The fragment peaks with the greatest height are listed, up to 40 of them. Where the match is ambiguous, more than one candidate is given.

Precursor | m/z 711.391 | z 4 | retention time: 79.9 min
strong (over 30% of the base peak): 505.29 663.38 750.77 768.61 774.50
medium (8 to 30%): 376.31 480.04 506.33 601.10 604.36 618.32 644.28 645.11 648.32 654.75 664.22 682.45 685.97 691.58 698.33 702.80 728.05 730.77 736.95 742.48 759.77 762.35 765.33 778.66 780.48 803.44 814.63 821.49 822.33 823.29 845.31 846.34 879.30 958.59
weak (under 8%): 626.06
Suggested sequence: [TMT6plex]-DQMLQIQNSTEPDPLLATLEK[TMT6plex]
Confidence: confident, 99%
Modifications: a TMT 6/10/11-plex tag on the N-terminus and a TMT 6/10/11-plex tag on K21
Calculated mass: 2841.5200 Da
Intensity explained: 36%
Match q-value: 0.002
Organism: Homo sapiens
Order taken from the database: D1-M3, L4-Q5, P12-T18
Annotation: y2 505.29; y10^2+ 663.38; y2 13C 506.33; y1 376.31; b10-H2O^2+ 685.97; y14^2+ 879.30; b5 845.31; y12^2+ 778.66; b6 958.59; y3 618.32; b3 604.36; y11^2+ 728.05; y13^2+ 822.33; b5 13C 846.34

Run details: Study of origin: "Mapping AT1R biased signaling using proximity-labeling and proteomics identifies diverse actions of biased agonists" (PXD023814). This sample is of Homo sapiens origin. Protease: trypsin. Fragmentation | CID. Fragment tolerance: 0.5 m/z.